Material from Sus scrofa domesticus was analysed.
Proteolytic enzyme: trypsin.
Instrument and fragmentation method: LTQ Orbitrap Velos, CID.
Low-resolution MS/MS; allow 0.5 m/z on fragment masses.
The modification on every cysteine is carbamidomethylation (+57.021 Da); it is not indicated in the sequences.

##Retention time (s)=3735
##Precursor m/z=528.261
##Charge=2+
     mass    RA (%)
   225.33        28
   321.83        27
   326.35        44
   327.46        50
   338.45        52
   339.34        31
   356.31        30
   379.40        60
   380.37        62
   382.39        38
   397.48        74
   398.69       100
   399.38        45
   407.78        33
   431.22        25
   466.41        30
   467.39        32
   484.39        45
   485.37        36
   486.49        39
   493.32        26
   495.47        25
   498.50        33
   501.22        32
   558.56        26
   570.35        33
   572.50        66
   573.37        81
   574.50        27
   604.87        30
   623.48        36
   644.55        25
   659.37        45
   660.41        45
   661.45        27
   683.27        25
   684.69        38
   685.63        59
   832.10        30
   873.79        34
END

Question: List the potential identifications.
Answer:
1. (pyro)-QITASSFYR, very high

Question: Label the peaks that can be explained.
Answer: 225.33: b(2), 326.35: b(3), 338.45: y(2), 397.48: b(4), 466.41: b(5)-H2O, 467.39: y(3)-H2O or b(5)-NH3, 484.39: b(5), 572.50: y(4), 659.37: y(5)

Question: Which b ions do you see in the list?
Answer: b2, b3, b4 and b5.

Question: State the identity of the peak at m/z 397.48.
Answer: m/z 397.48, ion b(4), the first 4 residues (QITA), charge 1+.

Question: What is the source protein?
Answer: Lactadherin (MFGE8, P79385), residues 267 to 275; number of other genes with the same peptide: 6.

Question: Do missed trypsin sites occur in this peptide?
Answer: None.